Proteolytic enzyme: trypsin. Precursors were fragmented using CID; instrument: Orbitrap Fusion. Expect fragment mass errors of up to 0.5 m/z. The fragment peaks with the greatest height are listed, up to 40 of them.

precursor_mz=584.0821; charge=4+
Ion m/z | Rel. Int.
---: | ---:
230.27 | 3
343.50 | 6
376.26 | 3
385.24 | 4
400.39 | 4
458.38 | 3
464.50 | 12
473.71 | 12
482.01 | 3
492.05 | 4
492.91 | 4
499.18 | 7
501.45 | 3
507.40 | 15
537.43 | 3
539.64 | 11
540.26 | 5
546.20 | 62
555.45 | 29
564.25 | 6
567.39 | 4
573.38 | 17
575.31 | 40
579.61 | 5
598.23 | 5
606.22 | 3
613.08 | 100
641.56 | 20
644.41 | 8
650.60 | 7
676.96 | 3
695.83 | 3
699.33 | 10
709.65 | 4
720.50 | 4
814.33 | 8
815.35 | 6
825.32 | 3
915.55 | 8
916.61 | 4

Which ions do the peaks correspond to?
{"y3": 385.24, "b3++": 400.39, "y8++": 458.38, "b8+++": 473.71, "y4": 499.18, "b9+++": 507.40, "b5++ or y10++": 555.45, "y5": 598.23, "y11++ or b6++": 613.08, "b7++": 641.56, "y6": 699.33, "y7": 814.33, "y8": 915.55, "y8 iso1": 916.61}

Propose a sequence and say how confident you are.
(+229.16)-K(+229.16)VIYFDGHTDTVNPLR (prob. 0.99)

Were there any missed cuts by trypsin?
1 skipped, after K1.